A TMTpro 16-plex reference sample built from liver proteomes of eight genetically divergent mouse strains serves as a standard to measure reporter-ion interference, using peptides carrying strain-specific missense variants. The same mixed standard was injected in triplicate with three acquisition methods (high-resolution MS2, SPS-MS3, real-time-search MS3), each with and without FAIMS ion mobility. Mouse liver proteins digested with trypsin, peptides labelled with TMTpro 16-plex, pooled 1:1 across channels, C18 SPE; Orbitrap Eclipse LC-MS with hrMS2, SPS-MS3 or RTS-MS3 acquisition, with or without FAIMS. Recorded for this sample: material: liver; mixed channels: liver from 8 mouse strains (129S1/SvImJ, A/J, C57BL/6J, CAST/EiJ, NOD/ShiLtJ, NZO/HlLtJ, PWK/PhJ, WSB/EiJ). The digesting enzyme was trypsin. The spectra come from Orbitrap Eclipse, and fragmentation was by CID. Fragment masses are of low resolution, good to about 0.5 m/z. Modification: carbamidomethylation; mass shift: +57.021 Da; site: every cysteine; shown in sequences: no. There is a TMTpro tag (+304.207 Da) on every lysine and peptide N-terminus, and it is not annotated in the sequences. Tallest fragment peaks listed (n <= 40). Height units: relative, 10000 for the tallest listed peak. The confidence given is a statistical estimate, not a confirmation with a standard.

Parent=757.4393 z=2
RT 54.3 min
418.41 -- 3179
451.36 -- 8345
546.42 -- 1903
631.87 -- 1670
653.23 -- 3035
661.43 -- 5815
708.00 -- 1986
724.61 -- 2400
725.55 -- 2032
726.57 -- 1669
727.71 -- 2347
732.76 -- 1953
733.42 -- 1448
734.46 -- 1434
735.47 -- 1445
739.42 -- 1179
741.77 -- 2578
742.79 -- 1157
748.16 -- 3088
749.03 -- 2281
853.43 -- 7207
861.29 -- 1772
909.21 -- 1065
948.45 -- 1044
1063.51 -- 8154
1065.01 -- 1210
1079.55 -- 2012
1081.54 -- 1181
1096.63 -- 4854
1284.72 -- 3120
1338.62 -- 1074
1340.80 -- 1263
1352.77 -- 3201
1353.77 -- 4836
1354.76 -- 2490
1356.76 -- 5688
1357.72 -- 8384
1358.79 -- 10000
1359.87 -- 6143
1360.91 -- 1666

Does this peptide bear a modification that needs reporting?
No.

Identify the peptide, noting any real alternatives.
IQDSLSDK - fairly high

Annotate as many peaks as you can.
b1+ (418.41), y1+ (451.36), b2+ (546.42), y3+ (653.23), b3+ (661.43), y5+ (853.43), b5+ (861.29), b6+ (948.45), b7+ (1063.51), y7-NH3+ (1079.55), y7+ (1096.63)

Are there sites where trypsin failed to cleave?
The peptide contains none.